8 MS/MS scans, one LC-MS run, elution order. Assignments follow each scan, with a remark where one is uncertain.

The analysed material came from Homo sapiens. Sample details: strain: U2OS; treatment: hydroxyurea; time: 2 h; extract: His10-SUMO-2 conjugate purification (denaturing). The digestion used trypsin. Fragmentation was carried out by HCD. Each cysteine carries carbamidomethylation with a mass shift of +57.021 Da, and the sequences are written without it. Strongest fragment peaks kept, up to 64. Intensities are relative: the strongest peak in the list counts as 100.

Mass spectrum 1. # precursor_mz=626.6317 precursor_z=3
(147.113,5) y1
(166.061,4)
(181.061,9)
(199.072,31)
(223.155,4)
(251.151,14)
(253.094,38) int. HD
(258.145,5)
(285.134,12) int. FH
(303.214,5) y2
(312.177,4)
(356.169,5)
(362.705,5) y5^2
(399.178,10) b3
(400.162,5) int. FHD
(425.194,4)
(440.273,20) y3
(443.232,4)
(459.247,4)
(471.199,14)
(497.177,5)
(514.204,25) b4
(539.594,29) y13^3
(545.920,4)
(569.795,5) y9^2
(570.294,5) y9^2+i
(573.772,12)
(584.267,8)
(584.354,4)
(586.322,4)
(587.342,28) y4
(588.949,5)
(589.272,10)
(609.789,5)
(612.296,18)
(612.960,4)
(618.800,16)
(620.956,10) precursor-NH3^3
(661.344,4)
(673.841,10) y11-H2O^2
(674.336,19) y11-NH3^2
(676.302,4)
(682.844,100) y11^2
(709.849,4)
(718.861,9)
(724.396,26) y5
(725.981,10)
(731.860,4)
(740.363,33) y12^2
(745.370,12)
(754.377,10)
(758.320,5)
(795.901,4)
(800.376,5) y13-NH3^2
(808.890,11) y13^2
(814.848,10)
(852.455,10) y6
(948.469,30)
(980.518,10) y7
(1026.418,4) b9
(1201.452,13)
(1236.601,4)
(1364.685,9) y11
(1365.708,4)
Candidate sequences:
#1 (carb)-AFHDPESAQQHFHRK 0.99
Share of listed intensity explained: 58% | Order not fixed by the main ion series: A1-F2, P5-E6, S7-A8

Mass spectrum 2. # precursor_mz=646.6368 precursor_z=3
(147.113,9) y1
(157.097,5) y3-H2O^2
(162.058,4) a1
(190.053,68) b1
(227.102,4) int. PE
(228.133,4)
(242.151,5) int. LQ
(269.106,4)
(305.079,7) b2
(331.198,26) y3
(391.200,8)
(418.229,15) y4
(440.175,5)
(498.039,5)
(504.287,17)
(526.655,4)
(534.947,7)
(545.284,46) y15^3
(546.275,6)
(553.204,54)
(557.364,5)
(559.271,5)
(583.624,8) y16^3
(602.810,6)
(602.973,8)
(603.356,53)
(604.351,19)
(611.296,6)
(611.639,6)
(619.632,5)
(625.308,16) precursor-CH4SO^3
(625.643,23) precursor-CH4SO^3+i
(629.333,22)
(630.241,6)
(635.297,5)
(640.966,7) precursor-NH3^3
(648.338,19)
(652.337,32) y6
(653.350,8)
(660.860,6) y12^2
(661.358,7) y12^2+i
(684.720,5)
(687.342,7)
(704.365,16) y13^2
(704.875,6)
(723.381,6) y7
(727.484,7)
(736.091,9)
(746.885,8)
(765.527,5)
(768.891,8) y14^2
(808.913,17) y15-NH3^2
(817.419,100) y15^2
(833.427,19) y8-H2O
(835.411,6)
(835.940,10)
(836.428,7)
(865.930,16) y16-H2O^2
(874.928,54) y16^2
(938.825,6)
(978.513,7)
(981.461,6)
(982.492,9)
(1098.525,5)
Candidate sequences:
#1 (ac)-M(ox)DPESERALQAPHSPSK 0.99
Share of listed intensity explained: 57% | Order not fixed by the main ion series: E6-Q10, P12-H13, P15-S16

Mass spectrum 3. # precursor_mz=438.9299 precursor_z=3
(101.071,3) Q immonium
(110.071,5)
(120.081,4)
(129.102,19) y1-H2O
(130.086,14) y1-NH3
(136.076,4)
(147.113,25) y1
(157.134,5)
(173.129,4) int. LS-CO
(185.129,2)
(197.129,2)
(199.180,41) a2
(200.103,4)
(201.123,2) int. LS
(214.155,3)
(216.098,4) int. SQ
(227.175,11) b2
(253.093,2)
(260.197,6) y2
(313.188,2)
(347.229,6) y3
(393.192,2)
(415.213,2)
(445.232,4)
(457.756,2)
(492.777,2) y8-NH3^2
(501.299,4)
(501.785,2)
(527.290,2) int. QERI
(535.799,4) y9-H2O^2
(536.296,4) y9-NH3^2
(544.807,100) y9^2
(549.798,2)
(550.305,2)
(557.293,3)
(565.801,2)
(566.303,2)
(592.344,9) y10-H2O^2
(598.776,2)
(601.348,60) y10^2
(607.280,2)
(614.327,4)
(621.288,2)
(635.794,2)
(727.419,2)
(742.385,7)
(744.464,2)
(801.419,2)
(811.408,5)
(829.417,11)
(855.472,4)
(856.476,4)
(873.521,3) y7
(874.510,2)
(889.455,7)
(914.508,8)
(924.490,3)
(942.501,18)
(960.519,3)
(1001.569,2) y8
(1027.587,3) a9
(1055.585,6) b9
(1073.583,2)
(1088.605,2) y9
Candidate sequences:
#1 ILSQERIQSLK 0.99
Share of listed intensity explained: 69% | Order not fixed by the main ion series: E5-Q8

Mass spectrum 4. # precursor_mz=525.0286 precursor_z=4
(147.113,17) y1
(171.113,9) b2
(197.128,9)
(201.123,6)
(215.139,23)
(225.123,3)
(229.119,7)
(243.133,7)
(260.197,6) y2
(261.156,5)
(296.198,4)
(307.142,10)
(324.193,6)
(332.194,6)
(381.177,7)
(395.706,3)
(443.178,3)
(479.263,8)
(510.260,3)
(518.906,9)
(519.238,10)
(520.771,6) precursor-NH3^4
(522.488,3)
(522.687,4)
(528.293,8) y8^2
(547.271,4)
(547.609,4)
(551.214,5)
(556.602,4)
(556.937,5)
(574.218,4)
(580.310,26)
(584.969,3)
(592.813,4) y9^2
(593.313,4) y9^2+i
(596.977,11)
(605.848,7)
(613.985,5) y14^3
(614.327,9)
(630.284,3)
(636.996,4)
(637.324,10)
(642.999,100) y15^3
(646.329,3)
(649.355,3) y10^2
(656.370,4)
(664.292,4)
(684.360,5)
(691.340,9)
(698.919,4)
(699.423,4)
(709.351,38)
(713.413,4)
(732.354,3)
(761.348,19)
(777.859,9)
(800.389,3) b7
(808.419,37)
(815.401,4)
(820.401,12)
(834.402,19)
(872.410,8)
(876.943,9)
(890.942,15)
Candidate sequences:
#1 GLSEREQLEHTRQCLIK 0.90
Share of listed intensity explained: 27% | Order not fixed by the main ion series: G1-L2, E4-Q7, H10-L15

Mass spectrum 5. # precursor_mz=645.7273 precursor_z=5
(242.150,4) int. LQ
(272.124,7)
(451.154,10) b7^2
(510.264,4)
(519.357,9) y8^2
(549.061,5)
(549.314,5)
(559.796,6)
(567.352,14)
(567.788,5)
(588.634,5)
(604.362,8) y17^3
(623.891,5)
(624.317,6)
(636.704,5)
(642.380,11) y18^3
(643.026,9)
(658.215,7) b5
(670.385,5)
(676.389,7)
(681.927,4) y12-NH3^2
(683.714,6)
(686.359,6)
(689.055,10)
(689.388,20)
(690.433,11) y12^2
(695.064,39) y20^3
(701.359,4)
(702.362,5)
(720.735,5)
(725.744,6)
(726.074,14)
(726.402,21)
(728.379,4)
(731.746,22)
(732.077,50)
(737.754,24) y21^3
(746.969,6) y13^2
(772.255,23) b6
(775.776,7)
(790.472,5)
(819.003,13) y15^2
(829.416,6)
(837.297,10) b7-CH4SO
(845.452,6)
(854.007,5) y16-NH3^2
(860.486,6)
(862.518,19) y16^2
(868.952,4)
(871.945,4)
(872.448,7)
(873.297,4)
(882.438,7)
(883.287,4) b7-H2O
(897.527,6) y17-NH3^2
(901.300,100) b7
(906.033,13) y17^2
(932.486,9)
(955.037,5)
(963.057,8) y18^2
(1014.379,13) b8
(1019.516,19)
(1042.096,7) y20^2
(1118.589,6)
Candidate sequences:
#1 (ac)-M(ox)DHTDNELQGTNSSGSLGGLDVRRRIPIK 0.90
Share of listed intensity explained: 50% | Order not fixed by the main ion series: M1-D5, G10-T11, G15-S16, G18-D21, V22-K29

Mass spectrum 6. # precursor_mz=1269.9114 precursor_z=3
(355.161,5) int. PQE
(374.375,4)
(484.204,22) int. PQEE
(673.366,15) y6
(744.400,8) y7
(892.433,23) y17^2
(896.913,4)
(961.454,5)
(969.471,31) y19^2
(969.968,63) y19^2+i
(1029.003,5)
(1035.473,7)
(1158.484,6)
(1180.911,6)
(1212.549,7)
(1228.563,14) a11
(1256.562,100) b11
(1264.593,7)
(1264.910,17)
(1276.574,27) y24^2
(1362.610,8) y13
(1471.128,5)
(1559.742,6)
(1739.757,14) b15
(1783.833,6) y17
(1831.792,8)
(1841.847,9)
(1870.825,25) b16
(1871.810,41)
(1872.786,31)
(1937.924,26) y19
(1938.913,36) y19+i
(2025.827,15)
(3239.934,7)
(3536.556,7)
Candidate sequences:
#1 (pyro)-QSQESRMPETVPQEEMPGPPLNSESGEEAPTGRDK 0.60

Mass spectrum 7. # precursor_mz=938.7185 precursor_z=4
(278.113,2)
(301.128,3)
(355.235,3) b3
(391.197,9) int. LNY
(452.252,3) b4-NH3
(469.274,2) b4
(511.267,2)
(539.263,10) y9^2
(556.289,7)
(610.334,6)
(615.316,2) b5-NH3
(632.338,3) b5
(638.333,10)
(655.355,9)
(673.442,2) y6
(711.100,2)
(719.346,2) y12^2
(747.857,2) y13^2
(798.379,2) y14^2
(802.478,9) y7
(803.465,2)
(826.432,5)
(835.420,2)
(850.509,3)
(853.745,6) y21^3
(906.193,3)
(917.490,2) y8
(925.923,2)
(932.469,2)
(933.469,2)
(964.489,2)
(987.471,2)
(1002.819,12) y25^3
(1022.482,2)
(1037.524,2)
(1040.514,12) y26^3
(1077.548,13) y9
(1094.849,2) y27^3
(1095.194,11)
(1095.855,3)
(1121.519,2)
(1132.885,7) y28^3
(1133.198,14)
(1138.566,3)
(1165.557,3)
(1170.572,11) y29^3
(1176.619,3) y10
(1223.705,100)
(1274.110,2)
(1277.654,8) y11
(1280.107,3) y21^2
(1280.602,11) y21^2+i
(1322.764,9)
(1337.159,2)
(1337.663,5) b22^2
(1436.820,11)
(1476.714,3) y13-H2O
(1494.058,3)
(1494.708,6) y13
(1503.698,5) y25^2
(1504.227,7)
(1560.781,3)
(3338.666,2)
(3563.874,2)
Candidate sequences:
#1 LQLNYLGNYIPRFWTFETGCTVCDEGLRSLK with an M+1 precursor 0.85
Share of listed intensity explained: 39% | Order not fixed by the main ion series: L1-Q2, G7-I10, P11-E17, G26-K31

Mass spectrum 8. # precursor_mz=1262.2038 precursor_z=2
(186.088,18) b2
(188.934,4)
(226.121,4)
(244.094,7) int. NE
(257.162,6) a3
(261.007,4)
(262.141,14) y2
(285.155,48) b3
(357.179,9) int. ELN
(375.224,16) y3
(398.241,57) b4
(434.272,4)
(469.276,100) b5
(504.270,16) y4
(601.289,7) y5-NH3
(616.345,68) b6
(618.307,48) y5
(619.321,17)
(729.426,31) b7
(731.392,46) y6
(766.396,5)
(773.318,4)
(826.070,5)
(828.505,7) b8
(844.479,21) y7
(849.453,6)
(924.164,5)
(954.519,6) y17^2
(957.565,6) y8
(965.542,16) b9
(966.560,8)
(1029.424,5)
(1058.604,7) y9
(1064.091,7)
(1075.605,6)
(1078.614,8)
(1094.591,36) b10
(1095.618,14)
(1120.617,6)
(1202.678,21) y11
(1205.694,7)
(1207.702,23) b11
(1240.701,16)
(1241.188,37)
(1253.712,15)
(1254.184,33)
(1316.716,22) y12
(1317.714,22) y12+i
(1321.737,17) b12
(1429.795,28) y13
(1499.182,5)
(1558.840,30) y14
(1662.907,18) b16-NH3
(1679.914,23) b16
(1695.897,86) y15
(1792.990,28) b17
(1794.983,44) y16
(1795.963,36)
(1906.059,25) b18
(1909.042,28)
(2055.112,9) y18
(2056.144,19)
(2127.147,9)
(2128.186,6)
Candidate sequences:
#1 (carb)-AAVLAFLVHELNGSTLIINEIDK 0.90
Share of listed intensity explained: 75% | Order not fixed by the main ion series: A1-A2, G13-S14, D22-K23